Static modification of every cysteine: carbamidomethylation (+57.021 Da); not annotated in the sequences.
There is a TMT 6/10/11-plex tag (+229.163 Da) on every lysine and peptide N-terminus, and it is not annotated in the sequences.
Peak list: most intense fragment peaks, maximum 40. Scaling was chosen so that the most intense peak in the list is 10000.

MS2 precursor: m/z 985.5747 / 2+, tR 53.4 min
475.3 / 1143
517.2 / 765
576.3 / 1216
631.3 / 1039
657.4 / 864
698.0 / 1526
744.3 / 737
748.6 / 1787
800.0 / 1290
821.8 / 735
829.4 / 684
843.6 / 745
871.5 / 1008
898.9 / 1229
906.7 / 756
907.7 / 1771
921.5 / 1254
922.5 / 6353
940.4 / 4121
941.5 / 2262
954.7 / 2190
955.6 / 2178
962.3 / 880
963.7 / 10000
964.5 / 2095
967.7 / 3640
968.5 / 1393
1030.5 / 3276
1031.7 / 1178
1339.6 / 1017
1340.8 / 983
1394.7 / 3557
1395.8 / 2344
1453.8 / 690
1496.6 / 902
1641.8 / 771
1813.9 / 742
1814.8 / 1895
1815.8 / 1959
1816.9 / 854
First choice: SGTTPKPVINSTPGR
Probability: 99%
Alternatives: none in contention
Monoisotopic mass: 1969.1362 Da
Error: -0.7 ppm
Matched intensity: 41%
Bond coverage: 8 of 14
Residues the ladder does not order: S1-T3, P5-K6, P7-V8, S11-T12, P13-G14
Fragment ions: b3 = 475.3, y5 = 517.2, b4 = 576.3, y6 = 631.3, y11(2+) = 698.0, y7 = 744.3, y12(2+) = 748.6, b12(2+) = 821.8, b14(2+) = 898.9, y9 = 940.4, y9 M+1 = 941.5, b6 = 1030.5, b6 M+1 = 1031.7, b9 = 1339.6, b9 M+1 = 1340.8, y11 = 1394.7, y11 M+1 = 1395.8, b10 = 1453.8, b12 = 1641.8

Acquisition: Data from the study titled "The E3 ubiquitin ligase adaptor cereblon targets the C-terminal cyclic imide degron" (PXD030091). The study covers Homo sapiens and Bos taurus. Conditions of this sample: strain: HEK293T; material: cells. Digestion was done with trypsin. Precursors were fragmented using CID; instrument: Orbitrap Fusion Lumos. Expect fragment mass errors of up to 0.5 m/z.